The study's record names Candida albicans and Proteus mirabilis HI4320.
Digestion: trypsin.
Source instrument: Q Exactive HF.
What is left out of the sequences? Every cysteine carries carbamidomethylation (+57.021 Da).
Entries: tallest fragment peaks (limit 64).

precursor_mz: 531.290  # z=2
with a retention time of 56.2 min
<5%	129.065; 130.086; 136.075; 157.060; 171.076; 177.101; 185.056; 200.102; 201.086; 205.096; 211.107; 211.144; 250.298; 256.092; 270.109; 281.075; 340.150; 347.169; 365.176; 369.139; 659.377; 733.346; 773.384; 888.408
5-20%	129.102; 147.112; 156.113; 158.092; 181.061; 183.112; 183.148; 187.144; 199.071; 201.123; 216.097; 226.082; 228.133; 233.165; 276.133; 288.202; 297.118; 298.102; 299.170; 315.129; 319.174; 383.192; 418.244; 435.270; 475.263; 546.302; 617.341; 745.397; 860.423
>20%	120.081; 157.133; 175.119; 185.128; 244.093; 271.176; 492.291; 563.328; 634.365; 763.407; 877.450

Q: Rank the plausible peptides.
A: ALNEAAGFIR
ID confidence: firm, 99%

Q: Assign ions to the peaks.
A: 175.119 (y1), 288.202 (y2), 435.270 (y3), 492.291 (y4), 563.328 (y5), 634.365 (y6), 763.407 (y7), 877.450 (y8), 185.128 (b2), 299.170 (b3), 158.092 (y1-NH3), 418.244 (y3-NH3), 475.263 (y4-NH3), 546.302 (y5-NH3), 617.341 (y6-NH3), 745.397 (y7-H2O), 860.423 (y8-NH3), 157.133 (a2), 271.176 (a3), 129.065 (int(AG)), 177.101 (int(GF-CO)), 200.102 (int(AAG)), 201.086 (int(EA)), 205.096 (int(GF)), 216.097 (int(NE-CO)), 226.082 (int(NE-H2O)), 228.133 (int(LN)), 244.093 (int(NE)), 276.133 (int(AGF)), 297.118 (int(NEA-H2O)), 315.129 (int(NEA)), 347.169 (int(AAGF)), 120.081 (imm(F))

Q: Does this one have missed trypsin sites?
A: No, none.

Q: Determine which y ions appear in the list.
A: y1, y2, y3, y4, y5, y6, y7 and y8.

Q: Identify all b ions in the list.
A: b2 and b3.